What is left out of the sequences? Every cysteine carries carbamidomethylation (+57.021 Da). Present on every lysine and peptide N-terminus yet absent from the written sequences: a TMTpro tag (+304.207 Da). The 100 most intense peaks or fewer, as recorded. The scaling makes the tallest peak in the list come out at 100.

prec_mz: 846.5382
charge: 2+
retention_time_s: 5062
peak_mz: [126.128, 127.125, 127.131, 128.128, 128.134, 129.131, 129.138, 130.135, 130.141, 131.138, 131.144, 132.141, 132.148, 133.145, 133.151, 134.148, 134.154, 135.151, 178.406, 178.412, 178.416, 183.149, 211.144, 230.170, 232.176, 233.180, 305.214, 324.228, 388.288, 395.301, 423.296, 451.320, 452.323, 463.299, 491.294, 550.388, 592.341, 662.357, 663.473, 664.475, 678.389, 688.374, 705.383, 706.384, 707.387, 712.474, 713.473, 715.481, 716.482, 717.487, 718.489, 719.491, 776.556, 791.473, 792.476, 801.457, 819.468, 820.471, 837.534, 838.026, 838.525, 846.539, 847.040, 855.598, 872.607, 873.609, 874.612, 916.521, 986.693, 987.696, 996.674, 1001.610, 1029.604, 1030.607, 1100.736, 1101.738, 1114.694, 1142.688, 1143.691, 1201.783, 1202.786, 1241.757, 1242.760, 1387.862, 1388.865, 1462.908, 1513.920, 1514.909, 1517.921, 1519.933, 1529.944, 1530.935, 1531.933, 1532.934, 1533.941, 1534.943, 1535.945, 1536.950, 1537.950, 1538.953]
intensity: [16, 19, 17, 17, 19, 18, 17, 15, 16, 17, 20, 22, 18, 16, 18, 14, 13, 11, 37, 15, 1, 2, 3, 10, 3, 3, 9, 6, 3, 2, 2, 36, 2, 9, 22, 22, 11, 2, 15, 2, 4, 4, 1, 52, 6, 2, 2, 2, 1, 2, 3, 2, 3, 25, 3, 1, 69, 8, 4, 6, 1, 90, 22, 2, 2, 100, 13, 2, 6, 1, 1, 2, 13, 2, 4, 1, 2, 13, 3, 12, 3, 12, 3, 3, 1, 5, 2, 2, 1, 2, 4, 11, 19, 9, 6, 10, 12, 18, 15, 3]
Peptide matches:
1. WTNIPLLVK (confidence 99%)
PTMs: only the fixed ones | Error: -0.7 ppm | Cleavages seen: 8 of 8 | Protein: Importin-9 (IPO9, Q96P70) | Organism: Homo sapiens | Neutral mass: 1691.062 Da
Matched peaks: 873.609 (y_5); 846.539 (p++); 819.468 (b_4); 706.384 (b_3); 451.320 (y_1); 791.473 (a_4); 550.388 (y_2); 847.040 (p++ iso1); 491.294 (b_1); 132.141 (reporter); 131.144 (reporter); 128.134 (reporter); 127.125 (reporter); 129.131 (reporter); 133.151 (reporter); 132.148 (reporter); 131.138 (reporter); 128.128 (reporter); 129.138 (reporter); 127.131 (reporter); 130.141 (reporter); 126.128 (reporter); 133.145 (reporter); 130.135 (reporter); 663.473 (y_3); 134.148 (reporter); 874.612 (y_5 iso1); 1142.688 (b_7); 134.154 (reporter); 1029.604 (b_6); 1241.757 (b_8); 1201.783 (y_8); 135.151 (reporter); 592.341 (b_2); 463.299 (a_1); 305.214 (cleaved tag); 820.471 (b_4 iso1); 986.693 (y_6); 707.387 (b_3 iso1); 838.026 (p-NH3++); 324.228 (int(IPL)); 1100.736 (y_7); 678.389 (a_3); 688.374 (b_3-H2O); 837.534 (p-H2O++); 776.556 (y_4); 1143.691 (b_7 iso1); 1242.760 (b_8 iso1); 211.144 (int(IP)); 792.476 (a_4 iso1); 1202.786 (y_8 iso1); 916.521 (b_5); 423.296 (int(PLLV)); 1114.694 (a_7); 1030.607 (b_6 iso1); 664.475 (y_3 iso1); 1001.610 (a_6); 452.323 (y_1 iso1); 183.149 (int(IP-CO)); 1101.738 (y_7 iso1); 801.457 (b_4-H2O); 838.525 (p-NH3++ iso1); 987.696 (y_6 iso1)

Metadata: Taxonomy: Homo sapiens. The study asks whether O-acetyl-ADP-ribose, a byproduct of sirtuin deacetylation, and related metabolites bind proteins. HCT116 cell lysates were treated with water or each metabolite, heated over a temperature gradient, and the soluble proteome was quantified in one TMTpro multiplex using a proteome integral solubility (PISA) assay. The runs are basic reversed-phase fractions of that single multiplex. Experimental condition: strain: HCT116; material: cell lysate; extract: soluble fraction after 48-58 °C heat gradient; multiplexed treatments: water control, O-acetyl-ADP-ribose, ADP-ribose, nicotinamide, NAD, AMP (1 mM each). Proteolysis was carried out with trypsin. The fragmentation method was HCD, and the measurements were made on Orbitrap Fusion Lumos.